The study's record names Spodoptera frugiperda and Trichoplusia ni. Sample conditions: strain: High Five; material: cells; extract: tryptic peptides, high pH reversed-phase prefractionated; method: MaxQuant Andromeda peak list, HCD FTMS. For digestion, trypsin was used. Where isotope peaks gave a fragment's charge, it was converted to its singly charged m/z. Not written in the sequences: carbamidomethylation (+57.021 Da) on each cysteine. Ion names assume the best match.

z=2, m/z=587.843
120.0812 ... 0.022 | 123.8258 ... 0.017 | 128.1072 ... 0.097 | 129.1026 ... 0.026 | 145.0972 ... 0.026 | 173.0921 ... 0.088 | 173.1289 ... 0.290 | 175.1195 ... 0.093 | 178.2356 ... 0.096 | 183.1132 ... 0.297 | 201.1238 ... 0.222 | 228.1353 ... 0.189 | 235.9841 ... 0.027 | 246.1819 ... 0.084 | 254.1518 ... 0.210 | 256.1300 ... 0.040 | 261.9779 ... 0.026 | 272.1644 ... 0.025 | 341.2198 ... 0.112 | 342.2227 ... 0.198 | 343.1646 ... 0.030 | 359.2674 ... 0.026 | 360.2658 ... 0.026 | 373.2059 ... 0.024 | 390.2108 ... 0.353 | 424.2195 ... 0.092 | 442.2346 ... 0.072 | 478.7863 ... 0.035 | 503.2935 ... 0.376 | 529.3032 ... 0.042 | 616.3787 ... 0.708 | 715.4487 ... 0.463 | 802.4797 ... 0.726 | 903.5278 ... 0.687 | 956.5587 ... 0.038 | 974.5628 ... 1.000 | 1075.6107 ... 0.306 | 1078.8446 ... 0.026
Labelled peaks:
- 175.1195: y1
- 390.2108: y4
- 503.2935: y5
- 616.3787: y6
- 715.4487: y7
- 802.4797: y8
- 903.5278: y9
- 974.5628: y10
- 1075.6107: y11
- 201.1238: b2
- 272.1644: b3
- 373.2059: b4
- 956.5587: y10-H2O
- 529.3032: y11-H2O^2
- 183.1132: b2-H2O
- 254.1518: b3-H2O
- 442.2346: b5-H2O
- 173.1289: a2
- 145.0972: int TA-CO
- 173.0921: int TA
ID: VTATSVLLGSAR (99%)
PTMs: none
Calculated mass: 1173.6717 Da
Matched intensity: 84%
Cleavages seen: 9 of 11
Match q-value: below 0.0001
Taxon: Trichoplusia ni